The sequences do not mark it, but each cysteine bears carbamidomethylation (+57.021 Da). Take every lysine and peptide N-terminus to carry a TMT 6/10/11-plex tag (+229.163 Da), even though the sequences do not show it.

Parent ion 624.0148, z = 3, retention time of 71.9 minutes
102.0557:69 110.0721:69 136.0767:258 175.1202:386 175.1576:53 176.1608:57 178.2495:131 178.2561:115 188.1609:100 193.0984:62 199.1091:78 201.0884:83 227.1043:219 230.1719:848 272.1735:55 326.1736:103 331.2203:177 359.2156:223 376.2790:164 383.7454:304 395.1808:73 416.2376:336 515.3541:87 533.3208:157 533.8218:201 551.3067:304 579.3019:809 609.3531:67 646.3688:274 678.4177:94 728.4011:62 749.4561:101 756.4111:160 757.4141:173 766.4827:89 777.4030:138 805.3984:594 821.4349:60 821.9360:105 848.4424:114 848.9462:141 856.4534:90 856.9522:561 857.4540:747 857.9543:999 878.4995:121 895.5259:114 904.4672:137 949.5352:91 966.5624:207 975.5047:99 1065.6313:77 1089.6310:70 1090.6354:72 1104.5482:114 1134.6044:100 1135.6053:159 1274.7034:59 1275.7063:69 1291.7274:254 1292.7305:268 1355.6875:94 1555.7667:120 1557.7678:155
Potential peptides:
  EGYPEVAEAYKR | 0.99
Elemental formula: C79[13C]8H134N18[15N]2O25 | Calculated monoisotopic mass: 1869.0038 Da | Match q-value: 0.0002 | From protein: Rubrerythrin (Dhaf_4567, B8FWS0) | Location: 86-97 | Protein's organism: Desulfitobacterium hafniense | Residues whose order the peaks leave open: P4-E5, A9-K11
Identified fragments:
102.0557,immonium E
136.0767,immonium Y
175.1202,y1
199.1091,int PE-CO
201.0884,int AE
227.1043,int PE
230.1719,cleaved tag
326.1736,int PEV
331.2203,a1
359.2156,b1
383.7454,y4^2+
416.2376,b2
515.3541,y2-NH3
533.3208,y7^2+
533.8218,y7^2+ isotope
551.3067,a3
579.3019,b3
646.3688,y9^2+
678.4177,y3-NH3
749.4561,y4-NH3
756.4111,y11^2+
766.4827,y4
777.4030,a5
805.3984,b5
878.4995,y5-NH3
895.5259,y5
904.4672,b6
949.5352,y6-NH3
966.5624,y6
975.5047,b7
1065.6313,y7
1104.5482,b8
1274.7034,y9-NH3
1275.7063,y9-NH3 isotope
1291.7274,y9
1292.7305,y9 isotope

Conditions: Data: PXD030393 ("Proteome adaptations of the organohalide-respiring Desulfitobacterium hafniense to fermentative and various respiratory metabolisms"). The sample material stems from Desulfitobacterium hafniense DCB-2. Recorded for this sample: strain: DCB-2; material: cells; extract: OFF-Gel peptide fraction; fraction: 02. Digested with trypsin. The instrument was Orbitrap Fusion Lumos, and the fragmentation method was HCD.